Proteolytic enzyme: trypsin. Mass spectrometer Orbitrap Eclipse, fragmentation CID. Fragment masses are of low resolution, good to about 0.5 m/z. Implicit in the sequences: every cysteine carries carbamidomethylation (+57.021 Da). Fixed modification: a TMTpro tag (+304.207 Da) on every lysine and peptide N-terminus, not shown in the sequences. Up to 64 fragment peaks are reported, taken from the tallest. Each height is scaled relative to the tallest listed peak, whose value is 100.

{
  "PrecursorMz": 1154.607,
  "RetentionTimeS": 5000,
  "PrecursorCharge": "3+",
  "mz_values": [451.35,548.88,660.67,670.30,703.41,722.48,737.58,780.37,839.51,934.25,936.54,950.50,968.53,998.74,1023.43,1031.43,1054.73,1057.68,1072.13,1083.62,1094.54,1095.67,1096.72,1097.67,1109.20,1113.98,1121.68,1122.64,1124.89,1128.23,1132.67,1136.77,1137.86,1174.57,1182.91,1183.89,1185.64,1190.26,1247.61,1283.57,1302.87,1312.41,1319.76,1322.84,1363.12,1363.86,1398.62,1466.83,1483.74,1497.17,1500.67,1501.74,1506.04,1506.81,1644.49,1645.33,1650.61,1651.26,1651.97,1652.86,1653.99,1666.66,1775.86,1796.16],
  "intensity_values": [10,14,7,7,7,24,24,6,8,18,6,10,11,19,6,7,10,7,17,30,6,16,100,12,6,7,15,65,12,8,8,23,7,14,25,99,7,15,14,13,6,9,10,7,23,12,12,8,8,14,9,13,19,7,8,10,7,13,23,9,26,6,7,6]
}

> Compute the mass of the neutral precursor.
3460.799 Da = 3 × (m/z − 1.00728).

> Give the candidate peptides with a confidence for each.
KPFDPENTEEAEFHVDESTTVK [very high, 99%]

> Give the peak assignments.
1096.72 b4, 1183.89 y18++, 1083.62 y7, 1182.91 y8, 737.58 b1, 1363.12 y21++, 998.74 b12++, 934.25 b11++, 1072.13 b13++, 1190.26 b15++, 548.88 b4++, 1247.61 b16++, 1174.57 y18-H2O++, 1097.67 b4 13C, 968.53 y6, 451.35 y1, 1319.76 y9, 950.50 y6-H2O, 1312.41 b17++, 1466.83 y10, 839.51 y5, 660.67 y9++, 1322.84 b6, 1302.87 y9-NH3

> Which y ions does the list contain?
y1, y5, y6, y7, y8, y9, y10, y18 and y21.

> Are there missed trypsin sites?
Zero missed sites.

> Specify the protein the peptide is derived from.
Alpha-1-antitrypsin 1-1 (Serpina1a, P07758), residues 214 to 235 (not unique: other genes encoding it, 1).

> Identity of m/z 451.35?
m/z 451.35 = y1; the last residue (K), charge 1+.